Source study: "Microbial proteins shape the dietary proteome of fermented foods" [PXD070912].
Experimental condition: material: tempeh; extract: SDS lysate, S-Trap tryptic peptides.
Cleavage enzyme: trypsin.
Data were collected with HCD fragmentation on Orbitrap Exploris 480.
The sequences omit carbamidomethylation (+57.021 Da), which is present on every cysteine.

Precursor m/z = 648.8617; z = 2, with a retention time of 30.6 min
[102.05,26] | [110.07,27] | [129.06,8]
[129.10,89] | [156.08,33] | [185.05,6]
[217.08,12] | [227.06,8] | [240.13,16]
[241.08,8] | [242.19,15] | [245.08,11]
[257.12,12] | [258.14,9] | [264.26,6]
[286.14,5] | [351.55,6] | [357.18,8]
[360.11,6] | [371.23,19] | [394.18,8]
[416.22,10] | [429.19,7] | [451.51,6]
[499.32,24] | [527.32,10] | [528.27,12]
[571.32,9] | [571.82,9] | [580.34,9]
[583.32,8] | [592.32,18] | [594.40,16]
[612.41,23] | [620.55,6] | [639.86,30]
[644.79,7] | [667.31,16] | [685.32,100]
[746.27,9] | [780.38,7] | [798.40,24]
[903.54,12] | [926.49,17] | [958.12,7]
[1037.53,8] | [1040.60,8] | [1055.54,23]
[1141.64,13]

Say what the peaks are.
156.08 y1+ +H
257.12 y2+ +T
394.18 y3+ +H
685.32 y6+ +PGH
798.40 y7+ +L
926.49 y8+ +K
1055.54 y9+ +E
528.27 y9++
592.32 y10++ +K
242.19 b2+ +IK
371.23 b3+ +E
499.32 b4+ +K
612.41 b5+ +L
903.54 b8+ +PGH
1040.60 b9+ +H
1141.64 b10+ +T
571.32 b10++
667.31 y6-H2O+
780.38 y7-H2O+
1037.53 y9-H2O+
594.40 b5-H2O+
639.86 parent-H2O++
240.13 int. KE-H2O
258.14 int. KE
102.05 imm E
110.07 imm H
571.82 b10++ isotope

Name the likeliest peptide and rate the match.
IKEKLPGHHTH - high, 99%

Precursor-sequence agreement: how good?
Using the theoretical m/z of 648.8622, one obtains an error of -0.8 ppm.